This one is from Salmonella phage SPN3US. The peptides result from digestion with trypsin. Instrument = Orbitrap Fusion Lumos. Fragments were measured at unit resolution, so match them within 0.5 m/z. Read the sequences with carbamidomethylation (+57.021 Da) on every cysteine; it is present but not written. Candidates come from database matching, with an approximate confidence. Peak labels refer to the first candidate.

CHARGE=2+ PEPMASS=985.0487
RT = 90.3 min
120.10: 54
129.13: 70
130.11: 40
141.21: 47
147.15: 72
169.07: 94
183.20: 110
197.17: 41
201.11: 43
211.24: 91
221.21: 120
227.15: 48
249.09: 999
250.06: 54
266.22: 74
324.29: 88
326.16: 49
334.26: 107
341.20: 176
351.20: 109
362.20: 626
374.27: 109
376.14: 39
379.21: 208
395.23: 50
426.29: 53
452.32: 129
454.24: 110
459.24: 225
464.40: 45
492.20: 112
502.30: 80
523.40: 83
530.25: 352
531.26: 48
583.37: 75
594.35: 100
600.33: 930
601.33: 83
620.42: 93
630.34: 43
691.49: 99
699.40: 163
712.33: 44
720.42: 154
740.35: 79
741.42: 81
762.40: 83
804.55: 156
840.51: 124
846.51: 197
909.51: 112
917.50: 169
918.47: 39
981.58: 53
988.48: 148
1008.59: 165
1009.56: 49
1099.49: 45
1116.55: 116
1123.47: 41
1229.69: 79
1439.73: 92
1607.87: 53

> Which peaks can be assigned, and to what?
147.15 (y1) | 374.27 (y3) | 600.33 (y5) | 699.40 (y6) | 846.51 (y7) | 917.50 (y8) | 988.48 (y9) | 1116.55 (y10) | 1229.69 (y11) | 1439.73 (y13) | 720.42 (y13++) | 1607.87 (y15) | 804.55 (y15++) | 249.09 (b2) | 362.20 (b3) | 459.24 (b4) | 530.25 (b5) | 740.35 (b7) | 981.58 (b9) | 129.13 (y1-H2O) | 583.37 (y5-NH3) | 1099.49 (y10-NH3) | 221.21 (a2) | 334.26 (a3) | 502.30 (a5) | 712.33 (a7) | 120.10 (imm(F)) | 531.26 (b5 isotope) | 601.33 (y5 isotope) | 918.47 (y8 isotope)

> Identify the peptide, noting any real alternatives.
{"[Gln->pyro-Glu]-QHIPAPILQAAFVPENLK": "99%"}